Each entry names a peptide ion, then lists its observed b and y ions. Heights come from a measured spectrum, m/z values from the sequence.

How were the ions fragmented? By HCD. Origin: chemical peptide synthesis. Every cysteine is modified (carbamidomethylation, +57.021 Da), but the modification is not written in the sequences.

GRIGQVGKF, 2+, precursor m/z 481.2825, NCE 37
(166.086 160) y1,(214.130 120) b2,
(256.651 40) b5²⁺,(294.181 160) y2,
(327.214 20) b3,(351.203 80) y3,
(384.235 110) b4,(450.271 20) y4,
(512.294 859) b5,(578.330 10) y5,
(611.362 380) b6,(635.351 20) y6,
(668.384 999) b7,(748.435 20) y7,
(796.479 170) b8

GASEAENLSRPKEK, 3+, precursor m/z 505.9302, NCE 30
(129.066 170) b2,(147.113 40) y1,
(216.098 60) b3,(276.155 30) y2,
(372.722 10) y6²⁺,(429.264 10) y7²⁺,
(486.285 80) y8²⁺,(501.303 50) y4,
(550.807 200) y9²⁺,(586.325 929) y10²⁺,
(650.846 330) y11²⁺,(657.404 10) y5,
(694.362 999) y12²⁺,(744.436 60) y6,
(857.520 20) y7,(971.563 40) y8,
(1171.643 10) y10

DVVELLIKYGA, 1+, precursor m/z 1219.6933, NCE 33
(215.103 100) b2,(310.140 40) y3,
(314.171 200) b3,(438.235 340) y4,
(443.214 779) b4,(551.319 110) y5,
(556.298 999) b5,(664.403 50) y6,
(669.382 569) b6,(777.487 20) y7,
(782.466 80) b7,(1073.624 150) b9,
(1130.646 30) b10

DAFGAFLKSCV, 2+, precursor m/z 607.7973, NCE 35
(118.086 110) y1,(187.071 579) b2,
(278.117 260) y2,(334.140 220) b3,
(365.149 200) y3,(377.202 30) y6²⁺,
(391.161 370) b4,(462.198 210) b5,
(493.244 999) y4,(514.765 20) y9²⁺,
(606.328 649) y5,(609.267 60) b6,
(722.351 40) b7,(753.396 609) y6,
(824.433 250) y7,(881.455 639) y8,
(937.478 50) b9,(1028.523 90) y9,
(1097.508 20) b10

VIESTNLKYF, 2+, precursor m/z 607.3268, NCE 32
(166.086 310) y1,(213.160 999) b2,
(329.150 330) y2,(342.202 160) b3,
(429.234 30) b4,(457.245 629) y3,
(570.329 150) y4,(644.325 50) b6,
(684.372 100) y5,(757.409 80) b7,
(785.419 100) y6,(872.451 270) y7,
(885.504 10) b8,(1001.494 599) y8,
(1048.567 40) b9,(1114.578 90) y9

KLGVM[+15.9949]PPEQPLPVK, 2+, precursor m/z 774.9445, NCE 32
(147.113 421) y1,(242.186 109) b2,
(246.181 47) y2,(343.234 937) y3,
(398.276 109) b4,(434.733 31) b8²⁺,
(498.763 109) b9²⁺,(545.312 156) b5,
(547.289 62) b10²⁺,(553.371 219) y5,
(603.831 47) b11²⁺,(642.364 47) b6,
(868.460 140) b8,(907.525 62) y8,
(996.518 281) b9,(1004.578 999) y9,
(1151.613 156) y10,(1206.655 359) b11,
(1307.703 109) y12